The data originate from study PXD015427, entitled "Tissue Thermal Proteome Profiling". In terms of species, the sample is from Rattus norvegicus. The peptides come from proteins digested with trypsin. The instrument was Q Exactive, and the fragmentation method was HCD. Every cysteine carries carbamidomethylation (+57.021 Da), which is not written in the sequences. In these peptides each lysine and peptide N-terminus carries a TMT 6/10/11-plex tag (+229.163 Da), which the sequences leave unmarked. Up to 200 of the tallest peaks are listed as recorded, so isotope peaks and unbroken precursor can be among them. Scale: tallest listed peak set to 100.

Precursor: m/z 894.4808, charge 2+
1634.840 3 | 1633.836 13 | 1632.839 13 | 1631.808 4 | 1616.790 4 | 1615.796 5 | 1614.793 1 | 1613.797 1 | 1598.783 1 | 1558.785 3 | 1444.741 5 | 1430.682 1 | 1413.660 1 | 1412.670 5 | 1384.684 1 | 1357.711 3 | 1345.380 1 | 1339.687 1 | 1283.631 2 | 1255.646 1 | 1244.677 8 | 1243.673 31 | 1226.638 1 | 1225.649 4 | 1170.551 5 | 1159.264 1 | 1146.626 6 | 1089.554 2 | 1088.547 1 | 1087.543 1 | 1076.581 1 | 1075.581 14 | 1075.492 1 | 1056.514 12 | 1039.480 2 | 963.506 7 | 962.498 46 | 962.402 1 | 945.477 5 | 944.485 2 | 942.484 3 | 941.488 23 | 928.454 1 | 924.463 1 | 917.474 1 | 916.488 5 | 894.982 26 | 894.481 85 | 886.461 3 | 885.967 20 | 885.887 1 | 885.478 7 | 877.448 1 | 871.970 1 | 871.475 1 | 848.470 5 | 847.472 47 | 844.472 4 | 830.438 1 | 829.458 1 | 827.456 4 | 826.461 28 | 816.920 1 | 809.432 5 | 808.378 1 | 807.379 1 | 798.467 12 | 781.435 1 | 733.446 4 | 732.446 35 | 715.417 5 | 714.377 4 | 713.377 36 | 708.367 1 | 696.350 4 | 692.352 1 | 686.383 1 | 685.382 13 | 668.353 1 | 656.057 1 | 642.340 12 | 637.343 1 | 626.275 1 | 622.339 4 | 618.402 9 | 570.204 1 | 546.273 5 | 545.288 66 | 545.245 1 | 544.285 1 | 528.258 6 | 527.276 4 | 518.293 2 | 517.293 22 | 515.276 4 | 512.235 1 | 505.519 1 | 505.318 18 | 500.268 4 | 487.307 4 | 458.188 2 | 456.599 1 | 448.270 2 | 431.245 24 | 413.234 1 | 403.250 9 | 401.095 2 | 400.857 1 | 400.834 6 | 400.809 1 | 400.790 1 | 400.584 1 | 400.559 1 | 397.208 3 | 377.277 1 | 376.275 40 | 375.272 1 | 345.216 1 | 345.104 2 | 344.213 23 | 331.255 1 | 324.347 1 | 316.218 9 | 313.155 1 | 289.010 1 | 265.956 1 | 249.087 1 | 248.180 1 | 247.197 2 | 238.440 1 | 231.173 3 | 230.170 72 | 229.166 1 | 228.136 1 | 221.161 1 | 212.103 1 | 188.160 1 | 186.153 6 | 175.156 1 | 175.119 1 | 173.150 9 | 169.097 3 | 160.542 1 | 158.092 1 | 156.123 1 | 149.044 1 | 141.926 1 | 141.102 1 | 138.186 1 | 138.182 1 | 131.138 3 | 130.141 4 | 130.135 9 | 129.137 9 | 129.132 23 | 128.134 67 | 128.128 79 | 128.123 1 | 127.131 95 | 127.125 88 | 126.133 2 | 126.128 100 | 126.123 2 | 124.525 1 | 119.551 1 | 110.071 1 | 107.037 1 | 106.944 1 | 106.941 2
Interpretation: NSNPALN(+0.98)DNLEK
Confidence: 0.99
Chemical formula: C70[13C]8H128N18[15N]2O27 | Calculated mass: 1786.9467 Da | Matched intensity: 88% | Backbone bonds with an ion: 11 of 11 | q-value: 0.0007
Ion assignments:
| m/z | ion |
|---|---|
| 126.123 | reporter |
| 126.128 | reporter |
| 126.133 | reporter |
| 127.125 | reporter |
| 127.131 | reporter |
| 128.123 | reporter |
| 128.128 | reporter |
| 128.134 | reporter |
| 129.132 | reporter |
| 129.137 | reporter |
| 130.135 | reporter |
| 130.141 | reporter |
| 131.138 | reporter |
| 141.102 | internal PA-CO |
| 169.097 | internal PA |
| 212.103 | internal NP |
| 228.136 | internal NL |
| 230.170 | intact tag |
| 231.173 | intact tag M+1 |
| 316.218 | a1 |
| 344.213 | b1 |
| 345.104 | internal N(+0.98)DN |
| 345.216 | b1 M+1 |
| 376.275 | y1 |
| 377.277 | y1 M+1 |
| 397.208 | internal PALN(+0.98) |
| 403.250 | a2 |
| 413.234 | b2-H2O |
| 431.245 | b2 |
| 458.188 | internal LN(+0.98)DN |
| 487.307 | y2-H2O |
| 505.318 | y2 |
| 512.235 | internal PALN(+0.98)D |
| 517.293 | a3 |
| 518.293 | a3 M+1 |
| 527.276 | b3-H2O |
| 528.258 | b3-NH3 |
| 545.288 | b3 |
| 618.402 | y3 |
| 622.339 | y9^2 |
| 626.275 | internal PALN(+0.98)DN |
| 642.340 | b4 |
| 685.382 | a5 |
| 686.383 | a5 M+1 |
| 696.350 | b5-NH3 |
| 713.377 | b5 |
| 714.377 | b5 M+1 |
| 715.417 | y4-NH3 |
| 732.446 | y4 |
| 733.446 | y4 M+1 |
| 798.467 | a6 |
| 809.432 | b6-NH3 |
| 826.461 | b6 |
| 829.458 | y5-H2O |
| 830.438 | y5-NH3 |
| 847.472 | y5 |
| 848.470 | y5 M+1 |
| 885.478 | p-H2O^2 |
| 885.967 | p-NH3^2 |
| 886.461 | p-NH3^2 M+1 |
| 894.481 | p^2 |
| 894.982 | p^2 M+1 |
| 924.463 | b7-NH3 |
| 941.488 | b7 |
| 942.484 | b7 M+1 |
| 944.485 | y6-H2O |
| 945.477 | y6-NH3 |
| 962.498 | y6 |
| 963.506 | y6 M+1 |
| 1039.480 | b8-NH3 |
| 1056.514 | b8 |
| 1075.581 | y7 |
| 1076.581 | y7 M+1 |
| 1146.626 | y8 |
| 1170.551 | b9 |
| 1243.673 | y9 |
| 1244.677 | y9 M+1 |
| 1255.646 | a10 |
| 1283.631 | b10 |
| 1357.711 | y10 |
| 1444.741 | y11 |